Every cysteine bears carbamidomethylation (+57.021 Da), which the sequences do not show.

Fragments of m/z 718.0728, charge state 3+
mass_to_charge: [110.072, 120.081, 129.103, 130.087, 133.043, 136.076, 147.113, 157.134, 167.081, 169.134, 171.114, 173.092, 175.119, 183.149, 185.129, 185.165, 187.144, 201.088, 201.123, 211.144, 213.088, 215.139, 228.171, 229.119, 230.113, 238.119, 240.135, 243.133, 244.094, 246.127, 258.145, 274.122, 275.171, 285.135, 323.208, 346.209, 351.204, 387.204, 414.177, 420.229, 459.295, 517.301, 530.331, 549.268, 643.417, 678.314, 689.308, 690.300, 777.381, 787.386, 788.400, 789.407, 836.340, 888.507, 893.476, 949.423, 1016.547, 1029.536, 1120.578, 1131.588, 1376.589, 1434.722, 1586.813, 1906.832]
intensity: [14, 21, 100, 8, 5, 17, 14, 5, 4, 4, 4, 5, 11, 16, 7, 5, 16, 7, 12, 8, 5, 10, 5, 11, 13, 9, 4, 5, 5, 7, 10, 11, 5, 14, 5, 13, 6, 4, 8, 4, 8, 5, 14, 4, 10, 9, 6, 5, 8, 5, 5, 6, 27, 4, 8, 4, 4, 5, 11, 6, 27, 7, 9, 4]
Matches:
1) VKPIKPDLNDMSALLLQEK [0.60]
Observed mass: 2151.197 Da
Peak annotations: y1-H2O+ at 129.10, y1-NH3+ at 130.09, y1+ at 147.11, b2-NH3+ at 211.14, b2+ at 228.17, y2-H2O+ at 258.15, y4+ at 517.30, y14+ at 1586.81

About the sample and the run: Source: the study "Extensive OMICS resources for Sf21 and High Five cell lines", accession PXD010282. Organisms in this study: Spodoptera frugiperda and Trichoplusia ni. Experimental condition: strain: Sf21; material: cells; extract: tryptic peptides, high pH reversed-phase prefractionated; method: MaxQuant Andromeda peak list, HCD FTMS. Proteins were cut into peptides with trypsin. Fragment peaks have been charge-reduced to 1+ wherever their charge could be determined.